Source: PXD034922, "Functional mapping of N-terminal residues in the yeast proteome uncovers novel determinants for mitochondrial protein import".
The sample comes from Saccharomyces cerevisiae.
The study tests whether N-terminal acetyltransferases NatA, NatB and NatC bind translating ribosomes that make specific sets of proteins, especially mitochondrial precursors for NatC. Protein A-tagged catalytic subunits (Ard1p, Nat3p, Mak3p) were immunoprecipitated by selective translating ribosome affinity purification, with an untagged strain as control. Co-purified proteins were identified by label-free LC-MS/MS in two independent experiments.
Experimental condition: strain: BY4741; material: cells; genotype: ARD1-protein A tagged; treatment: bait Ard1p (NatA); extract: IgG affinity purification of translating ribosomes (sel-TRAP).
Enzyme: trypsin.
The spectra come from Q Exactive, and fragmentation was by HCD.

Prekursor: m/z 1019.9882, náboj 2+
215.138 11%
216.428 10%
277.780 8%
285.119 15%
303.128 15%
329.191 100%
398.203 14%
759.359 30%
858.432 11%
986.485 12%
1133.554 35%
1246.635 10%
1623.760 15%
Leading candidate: SNTLFDDIFQVSEVDPGR 90%
Formula: C89H135N23O32; Matched intensity: 93%; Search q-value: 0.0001; Source protein: DNA-directed RNA polymerases I, II, and III subunit RPABC3 (RPB8, P20436); Taxon: Saccharomyces cerevisiae; Order not shown by the fragments: S1-T3, F5-D7, S12-D15, P16-R18
Fragment matches:
| m/z | ion |
|---|---|
| 215.138 | int TL |
| 285.119 | b3-H2O |
| 303.128 | b3 |
| 329.191 | y3 |
| 398.203 | b4-H2O |
| 759.359 | y7 |
| 858.432 | y8 |
| 986.485 | y9 |
| 1133.554 | y10 |
| 1246.635 | y11 |
| 1623.760 | y14 |